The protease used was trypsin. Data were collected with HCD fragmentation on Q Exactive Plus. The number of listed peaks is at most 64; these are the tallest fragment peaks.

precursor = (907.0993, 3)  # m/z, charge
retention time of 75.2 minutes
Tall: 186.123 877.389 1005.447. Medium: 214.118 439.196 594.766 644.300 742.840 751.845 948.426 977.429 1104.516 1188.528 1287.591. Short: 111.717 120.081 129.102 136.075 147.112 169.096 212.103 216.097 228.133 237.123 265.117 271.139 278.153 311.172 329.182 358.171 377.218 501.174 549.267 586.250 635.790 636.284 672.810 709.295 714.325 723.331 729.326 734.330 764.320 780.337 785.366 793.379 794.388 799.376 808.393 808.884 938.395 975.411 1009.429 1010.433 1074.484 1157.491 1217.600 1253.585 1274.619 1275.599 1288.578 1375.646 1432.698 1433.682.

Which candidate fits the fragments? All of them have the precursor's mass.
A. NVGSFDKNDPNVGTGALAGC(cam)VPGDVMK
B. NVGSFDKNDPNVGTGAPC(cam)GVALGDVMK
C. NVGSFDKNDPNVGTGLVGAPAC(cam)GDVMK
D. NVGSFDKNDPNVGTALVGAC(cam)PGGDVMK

Which one? C, NVGSFDKNDPNVGTGLVGAPAC(cam)GDVMK. How many b and y ions does each candidate match? 21 for A, 21 for B, 28 for C and 19 for D.

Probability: 99%
Peak assignments:
Imm-F	120.081
y1-H2O	129.102
y1	147.112
int AP	169.096
a2	186.123
int PN	212.103
b2	214.118
int GTG	216.097
int VGA	228.133
b3	271.139
y2	278.153
int PNV	311.172
int GTGL	329.182
b4	358.171
y3	377.218
y8 2+	439.196
int PAC(cam)GD	501.174
y5	549.267
b11-NH3 2+	586.250
b11 2+	594.766
b12-NH3 2+	635.790
b12 2+	644.300
b13 2+	672.810
y6	709.295
b14-H2O 2+	714.325
b14 2+	723.331
b15-H2O 2+	742.840
b15 2+	751.845
y7	780.337
b16-H2O 2+	799.376
b16 2+	808.393
y8	877.389
y9	948.426
b9	977.429
y10	1005.447
b10	1074.484
y11	1104.516
b11	1188.528
y12	1217.600
y25 2+	1253.585
y13	1274.619
b12	1287.591
y15	1432.698